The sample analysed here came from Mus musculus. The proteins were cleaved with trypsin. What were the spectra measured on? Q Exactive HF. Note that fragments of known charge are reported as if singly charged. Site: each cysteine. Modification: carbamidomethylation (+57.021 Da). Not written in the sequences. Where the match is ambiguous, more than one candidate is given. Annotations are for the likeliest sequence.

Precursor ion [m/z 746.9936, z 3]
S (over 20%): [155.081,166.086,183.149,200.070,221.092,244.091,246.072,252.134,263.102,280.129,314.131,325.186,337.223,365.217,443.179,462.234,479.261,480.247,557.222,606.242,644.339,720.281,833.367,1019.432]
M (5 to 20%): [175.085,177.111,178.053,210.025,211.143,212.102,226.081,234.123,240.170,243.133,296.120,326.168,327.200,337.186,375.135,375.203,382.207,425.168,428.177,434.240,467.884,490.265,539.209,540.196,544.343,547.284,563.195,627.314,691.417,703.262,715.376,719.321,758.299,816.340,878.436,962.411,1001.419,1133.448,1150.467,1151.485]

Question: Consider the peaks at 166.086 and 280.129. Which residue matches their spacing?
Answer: The interval measures 114.043 and matches asparagine (N), residue mass 114.043.

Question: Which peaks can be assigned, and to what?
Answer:
166.086: y1
280.129: y2
490.265: y4
547.284: y5
644.339: y6
715.376: y7
212.102: b2
428.177: b4
557.222: b5
720.281: b6
833.367: b7
962.411: b8
1019.432: b9
1150.467: b10
263.102: y2-NH3
375.203: y3-H2O
627.314: y6-NH3
296.120: b3-NH3
539.209: b5-H2O
540.196: b5-NH3
703.262: b6-NH3
816.340: b7-NH3
1001.419: b9-H2O
1133.448: b10-NH3
252.134: internal PGP
314.131: internal PTD
325.186: internal PIN
365.217: internal PGPI
375.135: internal MNE
382.207: internal GPIN
443.179: internal PTDE
479.261: internal PGPIN
606.242: internal PTDEY
719.321: internal PTDEYL

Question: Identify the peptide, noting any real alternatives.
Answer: NPTDEYLEGMMNEAPGPINF
Assignment confidence: firm

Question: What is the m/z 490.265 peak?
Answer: Identity of m/z 490.265: y4 - the last 4 residues (PINF), charge 1+.

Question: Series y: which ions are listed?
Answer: y1, y2, y4, y5, y6 and y7.

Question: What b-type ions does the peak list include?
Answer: b2, b4, b5, b6, b7, b8, b9 and b10.

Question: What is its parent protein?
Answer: Myosin regulatory light polypeptide 9 (Myl9, Q9CQ19), residues 64 to 83.